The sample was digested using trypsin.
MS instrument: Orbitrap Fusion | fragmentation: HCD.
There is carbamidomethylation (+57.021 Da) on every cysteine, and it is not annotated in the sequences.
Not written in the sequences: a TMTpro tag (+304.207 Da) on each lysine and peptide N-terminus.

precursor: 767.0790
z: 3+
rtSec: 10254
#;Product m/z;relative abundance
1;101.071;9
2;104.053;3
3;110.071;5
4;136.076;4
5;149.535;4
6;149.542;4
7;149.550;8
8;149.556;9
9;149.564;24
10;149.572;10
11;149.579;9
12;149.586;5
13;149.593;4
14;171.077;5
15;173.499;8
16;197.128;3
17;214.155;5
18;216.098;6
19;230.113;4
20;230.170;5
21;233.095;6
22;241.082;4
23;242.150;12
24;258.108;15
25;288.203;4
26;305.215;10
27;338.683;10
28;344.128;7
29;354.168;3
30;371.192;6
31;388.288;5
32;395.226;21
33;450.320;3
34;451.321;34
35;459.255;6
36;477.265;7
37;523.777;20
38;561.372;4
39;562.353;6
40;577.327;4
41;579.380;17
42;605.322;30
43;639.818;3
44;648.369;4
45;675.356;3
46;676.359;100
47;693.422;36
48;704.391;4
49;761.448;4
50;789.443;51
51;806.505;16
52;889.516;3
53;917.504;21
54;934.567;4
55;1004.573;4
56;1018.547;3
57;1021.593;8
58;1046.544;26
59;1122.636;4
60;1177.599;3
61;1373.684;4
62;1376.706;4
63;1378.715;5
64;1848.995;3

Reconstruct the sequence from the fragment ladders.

The precursor has m/z 767.0790 and charge 3+, which gives a neutral mass of 2298.215 Da.

Start at 19.018 (water plus a proton) and follow the y series from the C-terminus:
y1 451.321: +432.303 = K(+304.21)
y2 579.380: +128.059 = Q
y3 693.422: +114.042 = N
y4 806.505: +113.083 = L/I
y5 934.567: +128.062 = Q
y6 1021.593: +87.026 = S
y7 1122.636: +101.043 = T
Last y ion to MH+: 1176.59 = a gap that this step does not resolve

b ions in order from the N-terminus, measured from a proton (1.007):
b2 477.265: +476.258 = a gap (could be D + G, after taking off the terminal +304.21, in either order)
b? 605.322: +128.057 = a gap (could be Q, or A + G, in either order)
b? 676.359: +71.037 = A
b? 789.443: +113.084 = L/I
b? 917.504: +128.061 = Q
b? 1046.544: +129.040 = E

Given the precursor mass, the b ion at 1046.544 and the y ion at 1122.636 break bonds that are 131.05 apart: M

From these steps alone: [476.258 Da][128.057 Da]ALQEMTSQLNQK. Any L could be I.

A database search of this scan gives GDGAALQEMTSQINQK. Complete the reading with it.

476.258 = [TMTpro]-GD (calculated 476.256)
128.057 = GA (calculated 128.059)
The peptide's calculated mass is 2298.213 Da.

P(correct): 99%
Ion assignments: 101.071 imm Q, 104.053 imm M, 214.155 LQ-CO internal, 216.098 SQ internal, 230.113 QE-CO internal, 233.095 MT internal, 242.150 LQ internal, 258.108 QE internal, 305.215 tag ion, 371.192 LQE internal, 451.321 y1, 459.255 b2-H2O, 477.265 b2, 561.372 y2-H2O, 562.353 y2-NH3, 577.327 a4, 579.380 y2, 605.322 b4, 676.359 b5, 693.422 y3, 761.448 a6, 789.443 b6, 806.505 y4, 917.504 b7, 934.567 y5, 1004.573 y6-NH3, 1018.547 a8, 1021.593 y6, 1046.544 b8, 1122.636 y7